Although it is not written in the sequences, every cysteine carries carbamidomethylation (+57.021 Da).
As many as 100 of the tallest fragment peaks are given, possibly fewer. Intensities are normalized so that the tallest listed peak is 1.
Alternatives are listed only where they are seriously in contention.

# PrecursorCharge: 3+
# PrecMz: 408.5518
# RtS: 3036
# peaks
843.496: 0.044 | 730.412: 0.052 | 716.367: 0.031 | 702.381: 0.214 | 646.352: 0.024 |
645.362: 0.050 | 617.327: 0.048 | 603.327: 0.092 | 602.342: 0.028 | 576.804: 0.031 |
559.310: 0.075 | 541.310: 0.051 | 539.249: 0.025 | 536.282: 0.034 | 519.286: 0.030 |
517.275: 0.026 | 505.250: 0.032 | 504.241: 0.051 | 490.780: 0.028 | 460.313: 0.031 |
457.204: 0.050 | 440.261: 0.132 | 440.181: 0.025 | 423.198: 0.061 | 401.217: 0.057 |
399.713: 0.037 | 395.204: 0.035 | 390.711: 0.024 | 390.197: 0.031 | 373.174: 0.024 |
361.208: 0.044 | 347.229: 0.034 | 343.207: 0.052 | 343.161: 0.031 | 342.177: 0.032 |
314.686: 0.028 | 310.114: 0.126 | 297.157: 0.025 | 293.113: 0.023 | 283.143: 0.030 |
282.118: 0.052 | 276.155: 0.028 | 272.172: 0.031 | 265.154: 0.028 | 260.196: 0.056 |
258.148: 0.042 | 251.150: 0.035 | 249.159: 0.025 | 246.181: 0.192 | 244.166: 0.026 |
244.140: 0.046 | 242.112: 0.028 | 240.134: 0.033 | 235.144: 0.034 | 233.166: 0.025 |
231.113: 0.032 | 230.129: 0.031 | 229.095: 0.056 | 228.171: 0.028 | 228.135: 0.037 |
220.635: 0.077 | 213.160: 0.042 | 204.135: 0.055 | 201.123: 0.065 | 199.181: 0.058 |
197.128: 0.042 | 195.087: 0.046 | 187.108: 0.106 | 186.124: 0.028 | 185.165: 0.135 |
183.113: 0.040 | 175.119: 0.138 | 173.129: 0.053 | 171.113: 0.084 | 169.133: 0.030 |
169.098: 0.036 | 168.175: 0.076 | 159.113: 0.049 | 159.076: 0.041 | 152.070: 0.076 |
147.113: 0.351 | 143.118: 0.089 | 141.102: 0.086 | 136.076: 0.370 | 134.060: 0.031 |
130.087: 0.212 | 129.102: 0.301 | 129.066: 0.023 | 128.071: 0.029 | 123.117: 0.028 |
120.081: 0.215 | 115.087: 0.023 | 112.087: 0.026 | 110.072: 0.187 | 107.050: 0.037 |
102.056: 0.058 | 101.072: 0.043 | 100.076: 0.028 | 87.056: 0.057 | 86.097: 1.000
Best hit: AN(+0.98)GHLLLNNEK
Conf.: very high
Mass error: +2.4 ppm; Bonds covered: 10 of 10; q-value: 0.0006; Organism: Caenorhabditis elegans; Order not shown by the fragments: none
Fragment annotation: 86.097 = imm(L/I) | 87.056 = imm(N) | 102.056 = imm(E) | 110.072 = imm(H) | 129.102 = y1-H2O | 130.087 = y1-NH3 | 147.113 = y1 | 159.076 = a2 | 258.148 = y2-H2O | 276.155 = y2 | 310.114 = int(N(+0.98)GH) | 342.177 = int(LNN) | 373.174 = y3-NH3 | 390.197 = y3 | 423.198 = int(N(+0.98)GHL) | 490.780 = y8²⁺ | 504.241 = y4 | 519.286 = y9²⁺ | 576.804 = y10²⁺ | 617.327 = y5 | 730.412 = y6 | 843.496 = y7

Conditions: Species in the dataset: Caenorhabditis elegans and Homo sapiens. Proteins were digested with trypsin. MS instrument: Q Exactive HF | fragmentation: HCD.